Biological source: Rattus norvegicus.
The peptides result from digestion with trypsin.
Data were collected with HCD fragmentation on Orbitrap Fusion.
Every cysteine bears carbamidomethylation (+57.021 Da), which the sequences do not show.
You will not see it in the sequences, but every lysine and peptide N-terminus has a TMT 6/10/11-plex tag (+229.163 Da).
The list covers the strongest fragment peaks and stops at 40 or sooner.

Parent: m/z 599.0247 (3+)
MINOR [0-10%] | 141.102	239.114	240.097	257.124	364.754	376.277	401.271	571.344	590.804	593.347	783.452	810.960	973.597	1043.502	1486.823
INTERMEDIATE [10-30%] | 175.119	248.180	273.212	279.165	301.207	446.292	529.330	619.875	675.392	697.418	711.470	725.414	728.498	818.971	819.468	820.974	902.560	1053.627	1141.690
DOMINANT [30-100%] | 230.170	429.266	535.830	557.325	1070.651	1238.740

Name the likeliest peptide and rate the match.
AQQPAPASSPVKR
Match probability: 0.99
Other candidates: none in contention

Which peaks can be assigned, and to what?
175.12	y1
728.50	y4
364.75	y4 2+
902.56	y6
973.60	y7
1070.65	y8
535.83	y8 2+
1141.69	y9
571.34	y9 2+
1238.74	y10
619.88	y10 2+
301.21	b1
429.27	b2
557.33	b3
725.41	b5
711.47	y4-NH3
1053.63	y8-NH3
675.39	y11-NH3 2+
273.21	a1
401.27	a2
529.33	a3
697.42	a5
593.35	prec-NH3 3+
257.12	int. QQ
230.17	cleaved tag

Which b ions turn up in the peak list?
b1, b2, b3 and b5.

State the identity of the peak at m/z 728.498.
m/z 728.498 represents y4, namely the last 4 residues (PVKR), charge 1+.

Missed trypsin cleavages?
It contains 1, located after K12.